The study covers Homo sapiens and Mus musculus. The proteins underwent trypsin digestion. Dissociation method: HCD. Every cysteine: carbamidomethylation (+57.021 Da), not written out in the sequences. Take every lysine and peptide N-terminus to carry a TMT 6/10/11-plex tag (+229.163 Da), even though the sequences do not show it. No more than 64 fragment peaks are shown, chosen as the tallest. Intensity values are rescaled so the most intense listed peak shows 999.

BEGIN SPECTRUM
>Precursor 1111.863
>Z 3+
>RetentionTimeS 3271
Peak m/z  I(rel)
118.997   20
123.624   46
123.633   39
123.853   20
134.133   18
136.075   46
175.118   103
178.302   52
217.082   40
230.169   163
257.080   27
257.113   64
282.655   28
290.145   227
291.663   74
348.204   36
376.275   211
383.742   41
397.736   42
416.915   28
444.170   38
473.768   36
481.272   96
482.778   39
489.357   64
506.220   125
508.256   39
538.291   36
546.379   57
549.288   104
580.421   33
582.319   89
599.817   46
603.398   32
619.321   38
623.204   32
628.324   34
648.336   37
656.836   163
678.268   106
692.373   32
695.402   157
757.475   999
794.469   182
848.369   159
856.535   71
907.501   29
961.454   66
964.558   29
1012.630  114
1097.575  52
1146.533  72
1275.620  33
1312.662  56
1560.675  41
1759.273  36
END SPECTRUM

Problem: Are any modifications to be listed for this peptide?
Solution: No, none to report.

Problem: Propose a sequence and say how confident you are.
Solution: NHTLVSTDTGGVYAAGGNNEGQLGLGDTDDR, almost certain, 99%

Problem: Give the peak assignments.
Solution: 136.075 (imm. Y) | 175.118 (y1) | 217.082 (internal-TD) | 230.169 (whole tag) | 282.655 (b3-H2O 2+) | 290.145 (y2) | 291.663 (b3 2+) | 348.204 (b4 2+) | 397.736 (b5 2+) | 481.272 (b2) | 482.778 (b7-H2O 2+) | 506.220 (y4) | 549.288 (b8 2+) | 582.319 (b3) | 599.817 (b9 2+) | 619.321 (b10-H2O 2+) | 628.324 (b10 2+) | 656.836 (b11 2+) | 678.268 (y6) | 695.402 (b4) | 794.469 (b5) | 848.369 (y8) | 961.454 (y9) | 1097.575 (b8) | 1146.533 (y11) | 1312.662 (b11) | 1560.675 (y15)

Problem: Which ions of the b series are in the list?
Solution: b2, b3, b4, b5, b8, b9, b10 and b11.